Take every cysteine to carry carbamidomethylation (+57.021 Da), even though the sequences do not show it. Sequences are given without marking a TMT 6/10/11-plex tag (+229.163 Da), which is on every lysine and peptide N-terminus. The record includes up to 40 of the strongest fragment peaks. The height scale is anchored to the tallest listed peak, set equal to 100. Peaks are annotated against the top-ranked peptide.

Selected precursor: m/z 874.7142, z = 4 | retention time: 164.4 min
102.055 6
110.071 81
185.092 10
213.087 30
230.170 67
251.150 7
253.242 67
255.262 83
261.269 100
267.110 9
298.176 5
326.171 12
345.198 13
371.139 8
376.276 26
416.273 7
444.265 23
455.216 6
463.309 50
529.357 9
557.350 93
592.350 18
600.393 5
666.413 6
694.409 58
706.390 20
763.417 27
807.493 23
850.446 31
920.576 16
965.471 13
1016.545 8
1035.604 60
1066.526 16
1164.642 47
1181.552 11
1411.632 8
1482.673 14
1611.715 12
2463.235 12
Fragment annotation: 102.055 (E immonium) | 110.071 (H immonium) | 230.170 (whole tag) | 251.150 (internal LH) | 267.110 (internal EH) | 345.198 (b1) | 376.276 (y1) | 416.273 (a2) | 444.265 (b2) | 463.309 (y2) | 529.357 (a3) | 557.350 (b3) | 592.350 (y3) | 600.393 (internal LKE) | 666.413 (a4) | 694.409 (b4) | 706.390 (y4) | 763.417 (y5) | 807.493 (b5) | 850.446 (y6) | 920.576 (b6) | 965.471 (y7) | 1035.604 (b7) | 1066.526 (y8) | 1164.642 (b8) | 1181.552 (y9) | 1411.632 (y11) | 1482.673 (y12) | 1611.715 (y13)
Sequences that fit:
  DVLHLLDEHLLKEATEDTDSGNESK (0.99)
Molecular formula: C142[13C]12H250N35[15N]3O53; Monoisotopic mass: 3494.8349 Da; Mass error: -2.1 ppm; Bonds covered: 20 of 24; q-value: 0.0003; Organism: Mytilus galloprovincialis; Order taken from the database: H9-K12, T15-E16

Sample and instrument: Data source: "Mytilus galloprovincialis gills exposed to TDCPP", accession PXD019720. Sample from Mytilus galloprovincialis. Recorded for this sample: run type: fraction series; material: gills; mixed conditions: control, solvent control (acetone) and TDCPP 10 µg/L at 7 and 28 days; extract: high pH reversed-phase peptide fraction; fraction: fraction 5. Digestion protease: trypsin. Analysis was carried out on LTQ Orbitrap Elite.